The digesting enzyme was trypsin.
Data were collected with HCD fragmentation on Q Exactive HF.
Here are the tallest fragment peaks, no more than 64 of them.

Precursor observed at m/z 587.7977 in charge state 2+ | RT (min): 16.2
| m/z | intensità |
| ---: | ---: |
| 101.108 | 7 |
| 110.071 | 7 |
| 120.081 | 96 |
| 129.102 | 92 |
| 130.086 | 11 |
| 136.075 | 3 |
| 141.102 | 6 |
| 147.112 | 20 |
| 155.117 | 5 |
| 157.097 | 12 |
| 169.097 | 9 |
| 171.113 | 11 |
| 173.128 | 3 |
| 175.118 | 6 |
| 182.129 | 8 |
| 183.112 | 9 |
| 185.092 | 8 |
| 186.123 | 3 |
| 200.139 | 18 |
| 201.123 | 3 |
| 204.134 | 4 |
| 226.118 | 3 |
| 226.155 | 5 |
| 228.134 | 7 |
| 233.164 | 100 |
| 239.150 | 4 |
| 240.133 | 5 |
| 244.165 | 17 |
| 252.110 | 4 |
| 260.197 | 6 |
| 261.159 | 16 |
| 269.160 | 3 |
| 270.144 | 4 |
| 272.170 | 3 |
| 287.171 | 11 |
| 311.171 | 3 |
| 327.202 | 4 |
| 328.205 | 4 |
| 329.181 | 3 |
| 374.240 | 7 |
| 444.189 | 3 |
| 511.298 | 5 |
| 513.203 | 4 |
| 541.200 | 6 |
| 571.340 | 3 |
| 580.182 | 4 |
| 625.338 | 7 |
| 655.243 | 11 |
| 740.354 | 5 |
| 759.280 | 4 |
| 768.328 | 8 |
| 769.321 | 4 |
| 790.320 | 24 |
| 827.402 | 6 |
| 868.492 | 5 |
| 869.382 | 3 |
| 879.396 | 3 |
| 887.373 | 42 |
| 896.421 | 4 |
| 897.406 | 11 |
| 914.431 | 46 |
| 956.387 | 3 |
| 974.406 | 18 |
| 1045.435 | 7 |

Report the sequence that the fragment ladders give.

Precursor m/z 587.7977 at 2+ works out to 1173.581 Da neutral mass.

Stepping through the y ions from the C-terminus, beginning from water plus a proton (19.018):
y1 147.112: +128.094 = K
y2 260.197: +113.085 = L/I
y3 374.240: +114.043 = N
y4 511.298: +137.058 = H
y5 625.338: +114.040 = N
y7 827.402: +202.064 = a mass that would fit A + M, or C + V, or D + S
y8 914.431: +87.029 = S
MH+ minus the last y ion: 260.16 = a mass that would fit F + L/I

The steps fix <260.16>S<202.064>NHNLK, where a mass stands for residues that they leave open. L is written for L/I.

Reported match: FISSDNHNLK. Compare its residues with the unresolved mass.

260.16: FI, 260.152 by calculation
202.064: SD, 202.059 by calculation
Total: 1173.578 Da calculated, 1173.581 Da from the precursor.

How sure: very high, 99%
Identified fragments: immonium K 101.108 | immonium H 110.071 | immonium F 120.081 | y_1-H2O 129.102 | y_1-NH3 130.086 | y_1 147.112 | int. IS-CO 173.128 | int. IS-H2O 183.112 | int. NL-CO 200.139 | int. IS 201.123 | int. NL 228.134 | a_2 233.164 | int. NH 252.110 | y_2 260.197 | b_2 261.159 | y_3 374.240 | y_4 511.298 | y_5 625.338 | y_7 827.402 | y_8-H2O 896.421 | y_8-NH3 897.406 | y_8 914.431